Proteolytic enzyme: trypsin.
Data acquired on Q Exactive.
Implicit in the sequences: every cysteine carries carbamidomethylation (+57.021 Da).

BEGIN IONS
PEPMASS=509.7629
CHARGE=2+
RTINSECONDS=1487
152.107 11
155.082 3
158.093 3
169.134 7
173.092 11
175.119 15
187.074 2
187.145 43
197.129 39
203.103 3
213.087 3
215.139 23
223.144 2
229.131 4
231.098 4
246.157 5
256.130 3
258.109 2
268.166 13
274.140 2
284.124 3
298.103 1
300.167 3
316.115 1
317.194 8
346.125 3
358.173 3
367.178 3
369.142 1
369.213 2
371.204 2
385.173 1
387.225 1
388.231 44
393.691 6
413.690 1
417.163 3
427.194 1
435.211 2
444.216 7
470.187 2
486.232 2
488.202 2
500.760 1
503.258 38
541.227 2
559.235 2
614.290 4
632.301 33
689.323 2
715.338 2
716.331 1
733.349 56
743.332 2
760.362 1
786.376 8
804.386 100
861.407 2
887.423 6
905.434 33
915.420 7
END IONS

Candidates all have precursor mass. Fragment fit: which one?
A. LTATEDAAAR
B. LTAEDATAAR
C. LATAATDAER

It is A, LTATEDAAAR.

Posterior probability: 0.99
Peak annotations: 175.119 -> y1; 246.157 -> y2; 317.194 -> y3; 388.231 -> y4; 503.258 -> y5; 632.301 -> y6; 733.349 -> y7; 367.178 -> y7++; 804.386 -> y8; 905.434 -> y9; 215.139 -> b2; 387.225 -> b4; 158.093 -> y1-NH3; 229.131 -> y2-NH3; 300.167 -> y3-NH3; 371.204 -> y4-NH3; 486.232 -> y5-NH3; 614.290 -> y6-H2O; 715.338 -> y7-H2O; 358.173 -> y7-H2O++; 786.376 -> y8-H2O; 393.691 -> y8-H2O++; 887.423 -> y9-H2O; 444.216 -> y9-H2O++; 197.129 -> b2-H2O; 268.166 -> b3-H2O; 369.213 -> b4-H2O; 187.145 -> a2; 500.760 -> precursor-H2O++; 155.082 -> int. TA-H2O; 173.092 -> int. TA; 187.074 -> int. DA; 203.103 -> int. TE-CO; 213.087 -> int. TE-H2O; 231.098 -> int. TE; 256.130 -> int. TAT-H2O; 258.109 -> int. DAA; 274.140 -> int. TAT; 298.103 -> int. EDA-H2O; 316.115 -> int. EDA; 346.125 -> int. TED; 417.163 -> int. ATED